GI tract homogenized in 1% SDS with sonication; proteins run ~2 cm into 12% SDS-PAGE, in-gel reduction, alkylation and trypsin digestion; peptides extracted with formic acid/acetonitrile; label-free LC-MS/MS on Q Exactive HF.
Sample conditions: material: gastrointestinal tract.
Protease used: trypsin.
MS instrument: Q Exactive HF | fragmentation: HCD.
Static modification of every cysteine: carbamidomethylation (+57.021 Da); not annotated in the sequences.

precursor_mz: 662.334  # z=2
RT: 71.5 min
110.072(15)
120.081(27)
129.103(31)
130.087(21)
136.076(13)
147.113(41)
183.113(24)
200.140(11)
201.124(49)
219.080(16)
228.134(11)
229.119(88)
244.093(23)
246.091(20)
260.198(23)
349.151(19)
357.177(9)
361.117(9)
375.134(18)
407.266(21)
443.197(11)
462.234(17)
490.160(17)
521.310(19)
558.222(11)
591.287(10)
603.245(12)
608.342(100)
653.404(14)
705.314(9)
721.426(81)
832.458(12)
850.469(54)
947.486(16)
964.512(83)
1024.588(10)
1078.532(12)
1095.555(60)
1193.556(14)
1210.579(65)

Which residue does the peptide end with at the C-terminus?
K, that is, lysine.

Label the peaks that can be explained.
y1 +K 147.113, y2 +I 260.198, y3 +F 407.266, y4 +N 521.310, y5 +S 608.342, y6 +I 721.426, y7 +E 850.469, y8 +N 964.512, y9 +M 1095.555, y10 +D 1210.579, b2 +ID 229.119, b5 +MNE 603.245, y1-H2O 129.103, y1-NH3 130.087, y7-H2O 832.458, y8-NH3 947.486, y9-NH3 1078.532, y10-NH3 1193.556, a2 201.124, internal NE 244.093, internal MN 246.091, internal SNF 349.151, internal NEI 357.177, internal DMN 361.117, internal MNE 375.134, internal ISNF 462.234, internal DMNE 490.160, imm F 120.081

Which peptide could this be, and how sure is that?
IDMNEISNFIK [confident, 99%]